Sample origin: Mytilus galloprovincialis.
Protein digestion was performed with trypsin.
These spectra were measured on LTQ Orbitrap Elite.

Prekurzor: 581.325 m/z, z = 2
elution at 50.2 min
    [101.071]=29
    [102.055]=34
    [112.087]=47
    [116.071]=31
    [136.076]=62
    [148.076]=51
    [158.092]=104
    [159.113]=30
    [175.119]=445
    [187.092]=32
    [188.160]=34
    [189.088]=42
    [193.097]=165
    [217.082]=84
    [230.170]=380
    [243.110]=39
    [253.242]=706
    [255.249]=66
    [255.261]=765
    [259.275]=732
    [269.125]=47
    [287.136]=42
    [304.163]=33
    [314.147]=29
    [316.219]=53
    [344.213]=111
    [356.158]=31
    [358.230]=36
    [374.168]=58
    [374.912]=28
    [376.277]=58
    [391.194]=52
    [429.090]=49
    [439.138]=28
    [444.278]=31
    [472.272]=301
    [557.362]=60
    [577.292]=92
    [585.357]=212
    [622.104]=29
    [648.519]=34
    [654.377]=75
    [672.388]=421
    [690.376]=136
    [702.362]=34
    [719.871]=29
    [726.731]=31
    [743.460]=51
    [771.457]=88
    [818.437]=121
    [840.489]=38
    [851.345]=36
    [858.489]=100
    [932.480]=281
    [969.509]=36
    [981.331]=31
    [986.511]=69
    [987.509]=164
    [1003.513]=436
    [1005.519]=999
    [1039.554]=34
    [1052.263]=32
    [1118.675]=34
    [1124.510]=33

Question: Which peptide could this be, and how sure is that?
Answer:
- [+229.1629]-NQLSVSER (secure)

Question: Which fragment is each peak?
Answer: y_1 175.12 | y_2 304.16 | y_3 391.19 | y_5 577.29 | y_6 690.38 | y_7 818.44 | b_1 344.21 | b_2 472.27 | b_3 585.36 | b_4 672.39 | b_5 771.46 | b_6 858.49 | y_1-NH3 158.09 | y_2-NH3 287.14 | y_3-NH3 374.17 | b_4-H2O 654.38 | a_1 316.22 | a_2 444.28 | a_3 557.36 | a_5 743.46 | imm(Q) 101.07 | imm(E) 102.06 | imm(R-NH3) 112.09 | tag ion 230.17

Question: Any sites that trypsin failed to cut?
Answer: None were missed.

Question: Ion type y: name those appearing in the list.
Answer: y1, y2, y3, y5, y6 and y7.

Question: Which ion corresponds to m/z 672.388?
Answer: m/z 672.388 is due to b_4, that is, the first 4 residues (NQLS), charge 1+.

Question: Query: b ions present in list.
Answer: b1, b2, b3, b4, b5 and b6.